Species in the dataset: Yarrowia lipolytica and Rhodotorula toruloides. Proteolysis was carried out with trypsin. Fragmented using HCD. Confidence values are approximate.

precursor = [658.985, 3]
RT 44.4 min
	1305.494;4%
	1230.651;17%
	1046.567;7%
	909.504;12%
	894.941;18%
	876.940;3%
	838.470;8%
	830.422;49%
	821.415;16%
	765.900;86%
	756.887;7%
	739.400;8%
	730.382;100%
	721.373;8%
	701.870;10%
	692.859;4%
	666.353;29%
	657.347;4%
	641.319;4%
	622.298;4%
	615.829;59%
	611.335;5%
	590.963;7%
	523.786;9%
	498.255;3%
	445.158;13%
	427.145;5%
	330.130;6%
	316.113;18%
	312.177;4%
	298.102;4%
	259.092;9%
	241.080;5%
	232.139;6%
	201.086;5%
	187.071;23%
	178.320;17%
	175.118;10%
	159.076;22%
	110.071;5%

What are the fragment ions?
175.12,y1
312.18,y2
498.26,y3
611.34,y4
739.40,y5
838.47,y6
909.50,y7
1046.57,y8
523.79,y8++
1230.65,y10
615.83,y10++
666.35,y11++
701.87,y12++
730.38,y13++
765.90,y14++
830.42,y15++
894.94,y16++
187.07,b2
316.11,b3
445.16,b4
657.35,y11-H2O++
692.86,y12-H2O++
721.37,y13-H2O++
756.89,y14-H2O++
821.42,y15-H2O++
298.10,b3-H2O
427.15,b4-H2O
159.08,a2
201.09,AE internal
241.08,EE-H2O internal
259.09,EE internal
330.13,AEE internal
110.07,immonium H

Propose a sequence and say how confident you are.
DAEEAGATPSHAVQLWHR
Match probability: 0.99

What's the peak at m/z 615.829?
Ion: y10++. m/z: 615.829. Corresponds to the last 10 residues (PSHAVQLWHR), charge 2+.

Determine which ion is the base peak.
The ion y13++ gives the peak at m/z 730.382; it corresponds to the last 13 residues (GATPSHAVQLWHR), charge 2+.